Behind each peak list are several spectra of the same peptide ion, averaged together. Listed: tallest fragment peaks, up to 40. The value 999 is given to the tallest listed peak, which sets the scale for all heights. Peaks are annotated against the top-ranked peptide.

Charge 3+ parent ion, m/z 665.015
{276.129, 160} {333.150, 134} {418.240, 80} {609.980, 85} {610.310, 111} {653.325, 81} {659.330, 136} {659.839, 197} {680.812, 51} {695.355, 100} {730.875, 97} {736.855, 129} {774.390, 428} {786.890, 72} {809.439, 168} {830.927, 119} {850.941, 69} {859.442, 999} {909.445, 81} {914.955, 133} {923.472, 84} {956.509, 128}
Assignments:
| m/z | ion |
|---|---|
| 809.439 | y7 |
| 956.509 | y8 +F |
| 659.839 | y11++ +PHQ |
| 695.355 | y12++ +A |
| 730.875 | y13++ +A |
| 774.390 | y14++ +S |
| 830.927 | y15++ +I |
| 859.442 | y16++ +G |
| 923.472 | y17++ +Q |
| 276.129 | b2 +FQ |
| 333.150 | b3 +G |
| 909.445 | b9 |
| 914.955 | b17-H2O++ |
| 659.330 | prec-NH3+++ |
Putative IDs:
  FQGISAAPHQFPESHLVK 99%
PTMs: none
Bonds covered: 10 of 17
Order taken from the database: P8-H9, P12-K18

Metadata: Source species: Zea mays. The spectra were recorded with CID fragmentation.